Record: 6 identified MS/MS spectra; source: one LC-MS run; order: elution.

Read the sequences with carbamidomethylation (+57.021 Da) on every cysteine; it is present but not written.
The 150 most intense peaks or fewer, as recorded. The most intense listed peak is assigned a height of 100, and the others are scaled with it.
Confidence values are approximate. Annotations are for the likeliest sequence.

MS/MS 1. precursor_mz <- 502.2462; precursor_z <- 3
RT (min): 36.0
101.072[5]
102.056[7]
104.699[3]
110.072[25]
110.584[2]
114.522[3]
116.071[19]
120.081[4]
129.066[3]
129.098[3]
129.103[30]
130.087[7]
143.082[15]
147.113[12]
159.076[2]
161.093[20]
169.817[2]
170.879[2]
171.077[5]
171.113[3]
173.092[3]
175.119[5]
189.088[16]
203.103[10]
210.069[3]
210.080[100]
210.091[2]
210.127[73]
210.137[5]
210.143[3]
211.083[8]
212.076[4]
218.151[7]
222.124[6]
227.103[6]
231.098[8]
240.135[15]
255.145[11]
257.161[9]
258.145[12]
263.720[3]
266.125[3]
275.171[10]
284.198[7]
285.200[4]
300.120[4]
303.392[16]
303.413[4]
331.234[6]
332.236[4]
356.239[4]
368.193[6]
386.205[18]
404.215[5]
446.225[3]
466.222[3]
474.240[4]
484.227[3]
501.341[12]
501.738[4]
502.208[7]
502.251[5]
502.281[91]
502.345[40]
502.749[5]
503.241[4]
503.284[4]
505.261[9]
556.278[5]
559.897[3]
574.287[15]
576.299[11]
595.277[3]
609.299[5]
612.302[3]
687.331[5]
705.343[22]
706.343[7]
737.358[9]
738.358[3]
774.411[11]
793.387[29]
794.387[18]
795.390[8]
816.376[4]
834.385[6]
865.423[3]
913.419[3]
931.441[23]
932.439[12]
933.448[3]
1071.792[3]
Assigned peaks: 147.113 is y1+ +K, 275.171 is y2+ +Q, 404.215 is y3+ +E, 505.261 is y4+ +T, 576.299 is y5+ +A, 705.343 is y6+ +E, 834.385 is y7+ +E, 931.441 is y8+ +P, 466.222 is y8++, 189.088 is b2+ +ST, 446.225 is b4+ +EK, 574.287 is b5+ +Q, 129.103 is y1-H2O+, 130.087 is y1-NH3+, 257.161 is y2-H2O+, 258.145 is y2-NH3+, 386.205 is y3-H2O+, 687.331 is y6-H2O+, 816.376 is y7-H2O+, 913.419 is y8-H2O+, 171.077 is b2-H2O+, 300.120 is b3-H2O+, 556.278 is b5-H2O+, 161.093 is a2+, 101.072 is imm. Q, 102.056 is imm. E, 706.343 is y6+ isotope, 932.439 is y8+ isotope, 933.448 is y8+ 2nd isotope
Peptide matches:
#1 STEKQPEEATEQK 0.99
Intensity explained: 30% | Precursor neutral mass: 1503.717 Da | Specificity: one end was not made by the enzyme

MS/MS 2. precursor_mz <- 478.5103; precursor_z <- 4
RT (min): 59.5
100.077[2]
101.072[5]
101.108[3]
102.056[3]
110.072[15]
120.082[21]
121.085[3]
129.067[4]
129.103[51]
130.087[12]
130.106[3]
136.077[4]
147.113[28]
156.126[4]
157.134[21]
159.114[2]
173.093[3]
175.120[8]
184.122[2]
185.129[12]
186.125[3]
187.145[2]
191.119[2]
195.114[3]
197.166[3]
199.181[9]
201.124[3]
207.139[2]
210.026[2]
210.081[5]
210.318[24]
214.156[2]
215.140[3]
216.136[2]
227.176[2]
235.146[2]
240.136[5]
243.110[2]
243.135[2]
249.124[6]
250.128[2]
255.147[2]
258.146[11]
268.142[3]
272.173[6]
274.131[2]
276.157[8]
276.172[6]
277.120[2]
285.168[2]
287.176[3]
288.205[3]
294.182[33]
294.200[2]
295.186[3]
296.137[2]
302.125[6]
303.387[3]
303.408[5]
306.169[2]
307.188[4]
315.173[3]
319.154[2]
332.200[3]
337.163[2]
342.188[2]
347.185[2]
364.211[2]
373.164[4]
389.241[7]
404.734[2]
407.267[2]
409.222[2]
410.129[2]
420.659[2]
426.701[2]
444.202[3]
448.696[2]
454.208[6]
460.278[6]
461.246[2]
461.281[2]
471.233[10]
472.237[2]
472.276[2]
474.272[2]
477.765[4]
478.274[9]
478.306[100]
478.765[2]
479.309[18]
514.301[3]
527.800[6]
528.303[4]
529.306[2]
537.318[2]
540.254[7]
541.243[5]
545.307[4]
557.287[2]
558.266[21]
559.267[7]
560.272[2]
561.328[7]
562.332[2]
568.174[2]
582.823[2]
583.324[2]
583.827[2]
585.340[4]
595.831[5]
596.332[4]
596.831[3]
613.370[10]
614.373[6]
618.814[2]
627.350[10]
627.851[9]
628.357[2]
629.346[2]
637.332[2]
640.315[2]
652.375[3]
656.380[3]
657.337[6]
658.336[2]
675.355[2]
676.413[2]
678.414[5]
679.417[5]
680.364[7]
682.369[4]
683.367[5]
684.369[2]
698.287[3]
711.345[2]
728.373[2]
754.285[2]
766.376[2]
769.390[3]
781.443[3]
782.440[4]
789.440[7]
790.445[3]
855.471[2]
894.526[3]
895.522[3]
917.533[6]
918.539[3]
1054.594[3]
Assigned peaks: 147.113 is y1+ +K, 276.157 is y2+ +E, 389.241 is y3+ +L, 460.278 is y4+ +A, 561.328 is y5+ +T, 789.440 is y7+ +DI, 917.533 is y8+ +K, 1054.594 is y9+ +H, 527.800 is y9++, 627.350 is y11++ +AQ, 285.168 is b2+ +QR, 471.233 is b4+ +AD, 558.266 is b5+ +S, 657.337 is b6+ +V, 728.373 is b7+ +A, 618.814 is b11++, 675.355 is b12++ +I, 129.103 is y1-H2O+, 130.087 is y1-NH3+, 258.146 is y2-H2O+, 582.823 is y10-H2O++, 268.142 is b2-NH3+, 454.208 is b4-NH3+, 540.254 is b5-H2O+, 541.243 is b5-NH3+, 711.345 is b7-NH3+, 101.072 is a1+, 337.163 is int. AQH, 101.108 is imm. K, 102.056 is imm. E, 110.072 is imm. H, 130.106 is y1-H2O+ isotope, 461.281 is y4+ isotope, 472.237 is b4+ isotope, 528.303 is y9++ isotope, 559.267 is b5+ isotope, 560.272 is b5+ 2nd isotope, 562.332 is y5+ isotope, 583.324 is y10-H2O++ isotope, 583.827 is y10-H2O++ 2nd isotope, 627.851 is y11++ isotope, 628.357 is y11++ 2nd isotope, 658.336 is b6+ isotope, 790.445 is y7+ isotope, 918.539 is y8+ isotope
Peptide matches:
#1 QRADSVAQHKDITALEK with an M+1 precursor 0.99
Intensity explained: 36% | Taxon: Drosophila melanogaster | Precursor neutral mass: 1910.012 Da (M+1 peak)

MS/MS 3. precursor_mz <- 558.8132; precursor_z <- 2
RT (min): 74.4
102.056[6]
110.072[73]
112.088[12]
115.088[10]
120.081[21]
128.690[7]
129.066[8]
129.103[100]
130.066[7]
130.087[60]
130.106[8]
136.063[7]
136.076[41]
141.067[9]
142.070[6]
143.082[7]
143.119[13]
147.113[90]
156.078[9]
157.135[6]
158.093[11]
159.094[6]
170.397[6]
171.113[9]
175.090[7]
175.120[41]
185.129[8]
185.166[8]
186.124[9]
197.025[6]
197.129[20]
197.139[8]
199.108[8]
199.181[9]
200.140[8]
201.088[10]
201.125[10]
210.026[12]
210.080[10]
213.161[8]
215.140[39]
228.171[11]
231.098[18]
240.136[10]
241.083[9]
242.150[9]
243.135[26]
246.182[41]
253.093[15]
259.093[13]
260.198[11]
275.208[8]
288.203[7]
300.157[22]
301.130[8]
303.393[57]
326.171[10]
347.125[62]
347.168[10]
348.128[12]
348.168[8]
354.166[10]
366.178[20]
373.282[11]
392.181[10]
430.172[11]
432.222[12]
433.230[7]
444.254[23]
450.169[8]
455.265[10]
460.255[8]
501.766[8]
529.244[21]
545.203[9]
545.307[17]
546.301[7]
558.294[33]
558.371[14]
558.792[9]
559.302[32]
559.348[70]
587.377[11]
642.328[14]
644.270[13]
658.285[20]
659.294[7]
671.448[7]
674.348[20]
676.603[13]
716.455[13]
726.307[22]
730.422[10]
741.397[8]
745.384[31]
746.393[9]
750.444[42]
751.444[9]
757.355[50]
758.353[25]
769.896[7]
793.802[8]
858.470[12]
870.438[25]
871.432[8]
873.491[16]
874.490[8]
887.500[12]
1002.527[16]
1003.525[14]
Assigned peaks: 147.113 is y1+ +K, 246.182 is y2+ +V, 587.377 is y5+ +EVL, 750.444 is y6+ +Y, 887.500 is y7+ +H, 444.254 is y7++, 1002.527 is y8+ +D, 501.766 is y8++, 366.178 is b3+ +IDH, 529.244 is b4+ +Y, 658.285 is b5+ +E, 757.355 is b6+ +V, 870.438 is b7+ +L, 129.103 is y1-H2O+, 130.087 is y1-NH3+, 228.171 is y2-H2O+, 201.125 is a2+, 392.181 is int. YEV, 430.172 is int. HYE, 545.203 is int. DHYE, 102.056 is imm. E, 110.072 is imm. H, 136.076 is imm. Y, 130.106 is y1-H2O+ isotope, 659.294 is b5+ isotope, 751.444 is y6+ isotope, 758.353 is b6+ isotope, 1003.525 is y8+ isotope
Peptide matches:
#1 IDHYEVLVK with an M+1 precursor 0.99
Intensity explained: 40% | Taxon: Drosophila melanogaster | Precursor neutral mass: 1115.612 Da (M+1 peak)

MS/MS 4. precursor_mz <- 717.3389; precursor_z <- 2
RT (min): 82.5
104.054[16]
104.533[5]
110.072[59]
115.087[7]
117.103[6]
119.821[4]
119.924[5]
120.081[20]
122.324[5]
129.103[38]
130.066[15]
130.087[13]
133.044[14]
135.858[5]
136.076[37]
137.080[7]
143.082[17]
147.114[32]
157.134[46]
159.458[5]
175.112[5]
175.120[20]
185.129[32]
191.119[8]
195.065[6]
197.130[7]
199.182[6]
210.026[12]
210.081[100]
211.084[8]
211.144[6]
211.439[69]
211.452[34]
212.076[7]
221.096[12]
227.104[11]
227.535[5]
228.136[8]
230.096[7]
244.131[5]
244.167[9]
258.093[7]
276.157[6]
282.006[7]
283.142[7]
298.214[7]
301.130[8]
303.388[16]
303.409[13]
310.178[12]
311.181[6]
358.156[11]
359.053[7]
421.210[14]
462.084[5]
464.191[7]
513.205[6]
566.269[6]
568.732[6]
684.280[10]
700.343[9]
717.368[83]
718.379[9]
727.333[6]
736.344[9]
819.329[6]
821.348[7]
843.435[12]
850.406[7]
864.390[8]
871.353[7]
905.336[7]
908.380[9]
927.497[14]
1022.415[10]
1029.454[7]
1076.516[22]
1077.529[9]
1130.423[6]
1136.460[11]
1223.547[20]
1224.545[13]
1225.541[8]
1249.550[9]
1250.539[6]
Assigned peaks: 221.096 is y2+ +MA, 358.156 is y3+ +H, 684.280 is y5+ +YY, 821.348 is y6+ +H, 908.380 is y7+ +S, 1022.415 is y8+ +N, 1136.460 is y9+ +N, 568.732 is y9++, 1249.550 is y10+ +L, 185.129 is b2+ +AL, 298.214 is b3+ +L, 1076.516 is b9+, 157.134 is a2+, 464.191 is int. HYY, 104.054 is imm. M, 110.072 is imm. H, 136.076 is imm. Y, 137.080 is imm. Y isotope
Peptide matches:
#1 ALLNNSHYYHMA 0.99
Intensity explained: 26% | Taxon: Drosophila melanogaster | Precursor neutral mass: 1432.663 Da | Specificity: one end was not made by the enzyme

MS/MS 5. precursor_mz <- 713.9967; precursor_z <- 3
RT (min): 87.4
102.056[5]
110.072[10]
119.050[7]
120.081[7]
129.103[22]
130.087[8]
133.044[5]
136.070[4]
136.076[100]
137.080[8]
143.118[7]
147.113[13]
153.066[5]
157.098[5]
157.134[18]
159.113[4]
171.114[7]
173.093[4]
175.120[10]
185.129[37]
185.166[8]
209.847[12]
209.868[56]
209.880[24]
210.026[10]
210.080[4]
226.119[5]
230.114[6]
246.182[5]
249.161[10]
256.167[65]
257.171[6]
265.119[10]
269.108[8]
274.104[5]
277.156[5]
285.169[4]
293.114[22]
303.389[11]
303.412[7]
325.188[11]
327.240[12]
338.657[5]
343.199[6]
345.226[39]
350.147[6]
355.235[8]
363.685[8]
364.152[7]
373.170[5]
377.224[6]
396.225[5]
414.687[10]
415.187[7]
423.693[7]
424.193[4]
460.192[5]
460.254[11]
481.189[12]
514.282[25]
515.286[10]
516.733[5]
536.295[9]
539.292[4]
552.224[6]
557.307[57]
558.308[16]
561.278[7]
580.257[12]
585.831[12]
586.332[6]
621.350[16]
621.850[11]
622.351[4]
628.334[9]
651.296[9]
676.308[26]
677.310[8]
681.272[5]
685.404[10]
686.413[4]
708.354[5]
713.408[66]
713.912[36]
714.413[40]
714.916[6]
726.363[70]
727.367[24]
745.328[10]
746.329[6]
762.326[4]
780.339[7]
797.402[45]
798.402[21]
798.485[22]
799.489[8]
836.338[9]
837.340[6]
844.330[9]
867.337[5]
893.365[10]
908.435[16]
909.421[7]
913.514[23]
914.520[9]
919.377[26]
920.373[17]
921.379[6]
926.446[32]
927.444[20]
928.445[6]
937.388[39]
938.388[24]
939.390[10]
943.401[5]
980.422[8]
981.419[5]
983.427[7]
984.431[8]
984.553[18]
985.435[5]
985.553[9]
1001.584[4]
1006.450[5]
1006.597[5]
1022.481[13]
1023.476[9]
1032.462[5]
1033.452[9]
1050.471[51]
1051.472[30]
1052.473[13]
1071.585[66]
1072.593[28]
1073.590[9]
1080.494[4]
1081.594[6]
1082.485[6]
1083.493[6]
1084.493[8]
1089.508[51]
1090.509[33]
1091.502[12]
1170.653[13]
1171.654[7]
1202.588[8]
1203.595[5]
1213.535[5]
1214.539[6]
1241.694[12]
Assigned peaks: 147.113 is y1+ +K, 246.182 is y2+ +V, 377.224 is y3+ +M, 514.282 is y4+ +H, 726.363 is y6+ +PD, 363.685 is y6++, 797.402 is y7+ +A, 926.446 is y8+ +E, 1089.508 is y9+ +Y, 1202.588 is y10+ +L, 285.169 is b2+ +QR, 561.278 is b4+ +FE, 676.308 is b5+ +D, 338.657 is b5++, 836.338 is b6+ +C, 937.388 is b7+ +T, 1050.471 is b8+ +L, 1213.535 is b9+ +Y, 129.103 is y1-H2O+, 130.087 is y1-NH3+, 708.354 is y6-H2O+, 908.435 is y8-H2O+, 909.421 is y8-NH3+, 919.377 is b7-H2O+, 460.192 is b7-H2O++, 1032.462 is b8-H2O+, 1033.452 is b8-NH3+, 516.733 is b8-H2O++, 1022.481 is a8+, 350.147 is int. PDH, 364.152 is int. YEA, 481.189 is int. PDHM, 580.257 is int. PDHMV, 102.056 is imm. E, 110.072 is imm. H, 120.081 is imm. F, 133.044 is imm. C(cam), 136.076 is imm. Y, 137.080 is imm. Y isotope, 515.286 is y4+ isotope, 677.310 is b5+ isotope, 727.367 is y6+ isotope, 798.402 is y7+ isotope, 837.340 is b6+ isotope, 920.373 is b7-H2O+ isotope, 921.379 is b7-H2O+ 2nd isotope, 927.444 is y8+ isotope, 928.445 is y8+ 2nd isotope, 938.388 is b7+ isotope, 939.390 is b7+ 2nd isotope, 1023.476 is a8+ isotope, 1051.472 is b8+ isotope, 1052.473 is b8+ 2nd isotope, 1090.509 is y9+ isotope, 1091.502 is y9+ 2nd isotope, 1203.595 is y10+ isotope, 1214.539 is b9+ isotope
Peptide matches:
#1 QRFEDCTLYEAPDHMVK with an M+1 precursor 0.99
Intensity explained: 45% | Precursor neutral mass: 2138.968 Da (M+1 peak)

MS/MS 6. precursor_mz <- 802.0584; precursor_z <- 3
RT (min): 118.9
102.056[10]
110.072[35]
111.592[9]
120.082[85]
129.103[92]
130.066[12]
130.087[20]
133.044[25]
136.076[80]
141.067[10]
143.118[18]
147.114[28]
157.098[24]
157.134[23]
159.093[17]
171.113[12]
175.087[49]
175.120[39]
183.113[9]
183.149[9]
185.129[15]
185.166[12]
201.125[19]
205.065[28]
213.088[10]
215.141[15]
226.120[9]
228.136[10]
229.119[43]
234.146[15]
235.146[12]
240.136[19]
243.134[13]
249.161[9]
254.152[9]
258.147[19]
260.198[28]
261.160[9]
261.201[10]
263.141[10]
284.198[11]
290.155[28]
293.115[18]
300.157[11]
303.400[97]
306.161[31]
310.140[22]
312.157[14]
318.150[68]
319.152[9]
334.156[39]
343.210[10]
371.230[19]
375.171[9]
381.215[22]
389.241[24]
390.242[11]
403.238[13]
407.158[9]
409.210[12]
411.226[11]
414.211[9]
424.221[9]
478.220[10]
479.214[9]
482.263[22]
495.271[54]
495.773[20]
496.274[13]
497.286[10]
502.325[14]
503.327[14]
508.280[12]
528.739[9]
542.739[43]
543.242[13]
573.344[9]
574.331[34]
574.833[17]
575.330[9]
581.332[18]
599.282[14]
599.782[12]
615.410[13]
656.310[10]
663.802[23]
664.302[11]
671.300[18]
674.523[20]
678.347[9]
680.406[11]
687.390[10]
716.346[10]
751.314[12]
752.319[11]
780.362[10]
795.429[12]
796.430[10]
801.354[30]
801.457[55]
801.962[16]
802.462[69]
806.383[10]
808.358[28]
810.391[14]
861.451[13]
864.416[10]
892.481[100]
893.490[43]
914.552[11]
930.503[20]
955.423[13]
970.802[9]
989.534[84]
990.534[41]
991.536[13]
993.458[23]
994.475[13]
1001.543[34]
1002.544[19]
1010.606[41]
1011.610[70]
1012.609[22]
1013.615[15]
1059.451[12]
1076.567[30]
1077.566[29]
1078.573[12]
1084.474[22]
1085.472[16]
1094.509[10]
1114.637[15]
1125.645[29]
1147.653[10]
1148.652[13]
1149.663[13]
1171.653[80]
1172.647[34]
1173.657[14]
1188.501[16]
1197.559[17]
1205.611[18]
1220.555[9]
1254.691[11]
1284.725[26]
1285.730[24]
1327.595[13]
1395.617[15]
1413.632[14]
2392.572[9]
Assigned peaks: 147.114 is y1+ +K, 234.146 is y2+ +S, 381.215 is y3+ +F, 482.263 is y4+ +T, 581.332 is y5+ +V, 680.406 is y6+ +V, 795.429 is y7+ +D, 892.481 is y8+ +P, 989.534 is y9+ +P, 495.271 is y9++, 1076.567 is y10+ +S, 1205.611 is y11+ +E, 334.156 is b2+ +FW, 671.300 is b5+ +AHE, 808.358 is b6+ +H, 955.423 is b7+ +F, 478.220 is b7++, 1084.474 is b8+ +E, 542.739 is b8++, 1197.559 is b9+ +L, 599.282 is b9++, 663.802 is b10++ +E, 1413.632 is b11+ +S, 129.103 is y1-H2O+, 130.087 is y1-NH3+, 1395.617 is b11-H2O+, 306.161 is a2+, 780.362 is a6+, 310.140 is int. PPD, 312.157 is int. PDV, 409.210 is int. PPDV, 411.226 is int. PDVV, 508.280 is int. PPDVV, 102.056 is imm. E, 110.072 is imm. H, 120.082 is imm. F, 159.093 is imm. W, 495.773 is y9++ isotope, 496.274 is y9++ 2nd isotope, 543.242 is b8++ isotope, 599.782 is b9++ isotope, 664.302 is b10++ isotope, 796.430 is y7+ isotope, 893.490 is y8+ isotope, 990.534 is y9+ isotope, 991.536 is y9+ 2nd isotope, 1077.566 is y10+ isotope, 1078.573 is y10+ 2nd isotope, 1085.472 is b8+ isotope
Peptide matches:
#1 FWAHEHFELESPPDVVTFSK with an M+2 precursor 0.99
Intensity explained: 39% | Precursor neutral mass: 2403.153 Da (M+2 peak)

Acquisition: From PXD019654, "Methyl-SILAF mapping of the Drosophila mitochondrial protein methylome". In terms of species, the sample is from Drosophila melanogaster. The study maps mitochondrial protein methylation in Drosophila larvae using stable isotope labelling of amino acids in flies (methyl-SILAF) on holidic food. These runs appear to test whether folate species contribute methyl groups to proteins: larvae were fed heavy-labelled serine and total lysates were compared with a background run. The digesting enzyme was trypsin. Ions fragmented via HCD.